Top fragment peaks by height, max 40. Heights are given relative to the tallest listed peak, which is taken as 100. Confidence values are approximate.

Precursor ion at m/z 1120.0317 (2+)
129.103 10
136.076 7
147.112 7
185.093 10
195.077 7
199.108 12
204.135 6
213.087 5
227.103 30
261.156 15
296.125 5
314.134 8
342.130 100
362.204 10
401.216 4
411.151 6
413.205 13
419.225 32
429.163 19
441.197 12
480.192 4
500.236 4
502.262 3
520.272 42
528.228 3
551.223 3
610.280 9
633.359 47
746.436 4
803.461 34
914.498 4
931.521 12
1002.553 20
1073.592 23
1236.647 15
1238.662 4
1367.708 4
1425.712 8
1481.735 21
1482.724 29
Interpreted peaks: 147.112 (y(1)) | 204.135 (y(2)) | 261.156 (y(3)) | 362.204 (y(4)) | 419.225 (y(5)) | 520.272 (y(6)) | 633.359 (y(7)) | 746.436 (y(8)) | 803.461 (y(9)) | 931.521 (y(10)) | 1002.553 (y(11)) | 1073.592 (y(12)) | 1236.647 (y(13)) | 1367.708 (y(14)) | 1481.735 (y(16)) | 129.103 (y(1)-H2O) | 401.216 (y(5)-H2O) | 502.262 (y(6)-H2O) | 914.498 (y(10)-NH3) | 213.087 (b(2)-H2O) | 185.093 (int. SP) | 199.108 (int. PE-CO) | 227.103 (int. PE) | 296.125 (int. SPE-H2O) | 314.134 (int. SPE) | 342.130 (int. PED) | 429.163 (int. SPED) | 441.197 (int. PEDV) | 136.076 (Y immonium)
Top candidate: ETSPEDVGGMYAAQGILTGTGGK
Match confidence: secure, 99%
Not ruled out: none close
Modified residues: none
Calculated mass: 2238.0474 Da
Share of listed intensity explained: 85%
Bond coverage: 15 of 22
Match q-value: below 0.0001
Measured neutral mass: 2238.049 Da
Order not shown by the fragments: E1-V7

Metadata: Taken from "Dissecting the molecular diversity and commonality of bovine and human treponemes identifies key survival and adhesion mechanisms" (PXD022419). Proteins were digested with trypsin. Spectra from Q Exactive.